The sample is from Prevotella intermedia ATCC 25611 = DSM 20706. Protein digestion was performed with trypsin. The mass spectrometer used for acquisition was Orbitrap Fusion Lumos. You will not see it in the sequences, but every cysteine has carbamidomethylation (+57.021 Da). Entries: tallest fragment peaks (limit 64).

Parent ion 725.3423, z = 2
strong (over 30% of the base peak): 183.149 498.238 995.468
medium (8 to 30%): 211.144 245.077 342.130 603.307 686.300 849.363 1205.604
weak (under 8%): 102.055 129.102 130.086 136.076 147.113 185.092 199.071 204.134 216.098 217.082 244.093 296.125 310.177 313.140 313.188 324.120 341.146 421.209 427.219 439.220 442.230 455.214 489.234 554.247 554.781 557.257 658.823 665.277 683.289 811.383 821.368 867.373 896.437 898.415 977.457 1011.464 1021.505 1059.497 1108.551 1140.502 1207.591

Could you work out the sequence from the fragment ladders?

Given a precursor m/z of 725.3423 and a charge of 2+, the neutral mass equals 1448.670 Da.

y-ion ladder, read starting at the C-terminus, from H2O plus a proton (19.018):
y1 147.113: +128.095 = K
y2 310.177: +163.064 = Y
y3 439.220: +129.043 = E
y4 554.247: +115.027 = D
y5 683.289: +129.042 = E
y6 811.383: +128.094 = K
y7 898.415: +87.032 = S
y8 995.468: +97.053 = P
y9 1108.551: +113.083 = L/I
y10 1205.604: +97.053 = P
Taking the last y ion from MH+ leaves 244.07 = a gap that may be D + E, or M(+15.99) + P (this step gives no order)

Take a proton (1.007) as the start and read the b series from the N-terminus:
b2 245.077: +244.070 = a gap that may be D + E, or M(+15.99) + P (this step gives no order)
b3 342.130: +97.053 = P
b4 455.214: +113.084 = L/I
b 896.437: +441.223 = a gap, not read here
b 1011.464: +115.027 = D
b 1140.502: +129.038 = E
Mass difference, last b ion to MH+ minus H2O: 291.16 = a gap that may be K + Y (this step gives no order)

Result: [244.070]PLPSKEDEYK, incomplete where a mass is shown. Any L could be I.

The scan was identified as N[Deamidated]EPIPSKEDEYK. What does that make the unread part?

244.070 = N[Deamidated]E (calculated 244.070)
Peptide mass: 1448.667 Da (calculated).

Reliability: near certain
Peak identities:
102.055	imm(E)
129.102	y1-H2O+
130.086	y1-NH3+
136.076	imm(Y)
147.113	y1+
183.149	internal-PI-CO
185.092	internal-PS
211.144	internal-PI
217.082	a2+
245.077	b2+
310.177	y2+
313.188	internal-PSK
324.120	b3-H2O+
342.130	b3+
421.209	y3-H2O+
427.219	a4+
439.220	y3+
442.230	internal-PSKE
455.214	b4+
489.234	y8-H2O++
498.238	y8++
554.247	y4+
554.781	y9++
557.257	internal-PSKED
603.307	y10++
658.823	y11-H2O++
665.277	y5-H2O+
683.289	y5+
686.300	internal-PSKEDE
811.383	y6+
896.437	b8+
898.415	y7+
977.457	y8-H2O+
995.468	y8+
1011.464	b9+
1108.551	y9+
1140.502	b10+
1205.604	y10+